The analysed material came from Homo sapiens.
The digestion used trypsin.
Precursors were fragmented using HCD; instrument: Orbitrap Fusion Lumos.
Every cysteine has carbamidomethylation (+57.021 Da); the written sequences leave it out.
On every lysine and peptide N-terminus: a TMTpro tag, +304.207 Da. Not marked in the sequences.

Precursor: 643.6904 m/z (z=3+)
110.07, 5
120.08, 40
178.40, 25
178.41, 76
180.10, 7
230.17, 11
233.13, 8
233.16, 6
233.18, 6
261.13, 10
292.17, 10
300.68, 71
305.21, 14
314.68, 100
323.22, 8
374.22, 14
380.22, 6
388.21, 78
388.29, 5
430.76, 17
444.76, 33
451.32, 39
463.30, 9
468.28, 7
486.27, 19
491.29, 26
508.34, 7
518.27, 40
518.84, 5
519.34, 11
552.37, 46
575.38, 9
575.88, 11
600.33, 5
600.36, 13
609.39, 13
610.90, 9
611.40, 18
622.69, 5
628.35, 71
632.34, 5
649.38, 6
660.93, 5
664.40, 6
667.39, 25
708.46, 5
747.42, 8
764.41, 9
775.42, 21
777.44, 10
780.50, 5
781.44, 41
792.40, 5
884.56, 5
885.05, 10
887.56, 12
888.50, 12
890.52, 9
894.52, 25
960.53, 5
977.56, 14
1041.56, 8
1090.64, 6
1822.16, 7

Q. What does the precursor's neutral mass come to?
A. It is 1928.049 Da, since (m/z − 1.00728) × 3 gives that value.

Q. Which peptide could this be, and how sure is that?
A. WHFIM[+15.9949]LNDTK (confident, 99%)

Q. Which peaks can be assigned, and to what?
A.
m/z 451.32: y(1)
m/z 552.37: y(2)
m/z 667.39: y(3)
m/z 781.44: y(4)
m/z 894.52: y(5)
m/z 1041.56: y(6)
m/z 491.29: b(1)
m/z 628.35: b(2)
m/z 314.68: b(2) 2+
m/z 775.42: b(3)
m/z 388.21: b(3) 2+
m/z 888.50: b(4)
m/z 444.76: b(4) 2+
m/z 518.27: b(5) 2+
m/z 649.38: y(3)-H2O
m/z 764.41: y(4)-NH3
m/z 977.56: y(6)-CH4SO
m/z 1090.64: y(7)-CH4SO
m/z 463.30: a(1)
m/z 600.36: a(2)
m/z 747.42: a(3)
m/z 233.13: int(IM[+15.9949]-CO)
m/z 261.13: int(IM[+15.9949])
m/z 110.07: immonium H
m/z 120.08: immonium F
m/z 305.21: intact tag

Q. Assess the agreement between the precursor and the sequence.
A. Against the calculated m/z of 643.6898, the error is +1.0 ppm.

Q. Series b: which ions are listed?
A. b1, b2, b3, b4 and b5.

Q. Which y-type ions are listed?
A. y1, y2, y3, y4, y5 and y6.